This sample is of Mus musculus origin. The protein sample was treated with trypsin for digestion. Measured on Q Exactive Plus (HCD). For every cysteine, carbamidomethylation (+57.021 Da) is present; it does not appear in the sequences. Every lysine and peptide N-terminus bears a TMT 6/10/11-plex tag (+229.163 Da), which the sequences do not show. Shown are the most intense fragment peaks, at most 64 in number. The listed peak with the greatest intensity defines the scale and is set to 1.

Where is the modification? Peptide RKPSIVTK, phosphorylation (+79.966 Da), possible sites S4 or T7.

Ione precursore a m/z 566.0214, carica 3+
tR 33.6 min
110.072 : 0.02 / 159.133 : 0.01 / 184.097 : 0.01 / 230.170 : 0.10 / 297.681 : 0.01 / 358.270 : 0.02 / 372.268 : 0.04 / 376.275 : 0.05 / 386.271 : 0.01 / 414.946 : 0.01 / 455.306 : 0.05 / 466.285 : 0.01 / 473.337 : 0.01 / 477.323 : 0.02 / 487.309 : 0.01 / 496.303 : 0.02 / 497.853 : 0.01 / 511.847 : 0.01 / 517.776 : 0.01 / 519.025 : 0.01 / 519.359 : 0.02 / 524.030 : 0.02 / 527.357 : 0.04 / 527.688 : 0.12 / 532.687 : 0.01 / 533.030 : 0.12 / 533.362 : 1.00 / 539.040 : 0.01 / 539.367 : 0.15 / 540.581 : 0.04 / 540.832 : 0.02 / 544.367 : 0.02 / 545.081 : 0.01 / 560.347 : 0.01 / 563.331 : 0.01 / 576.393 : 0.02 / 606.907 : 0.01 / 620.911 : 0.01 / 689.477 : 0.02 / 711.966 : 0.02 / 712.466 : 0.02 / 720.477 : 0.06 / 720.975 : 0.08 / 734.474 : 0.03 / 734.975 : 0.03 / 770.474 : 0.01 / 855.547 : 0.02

S4 fits y2 at 477.323, y3 at 576.393 and y4 at 689.477; the alternative, T7, fails to. The location is S4: RKPS(ph)IVTK.

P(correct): 0.99
Ion assignments:
376.275: y1 +K
477.323: y2 +T
576.393: y3 +V
689.477: y4 +I
386.271: b1 +R
372.268: b2²⁺ +K
855.547: y6-H3PO4
606.907: y7-H3PO4²⁺
455.306: b4-H3PO4²⁺
511.847: b5-H3PO4²⁺
533.362: precursor-H3PO4³⁺
560.347: precursor-NH3³⁺
230.170: tag ion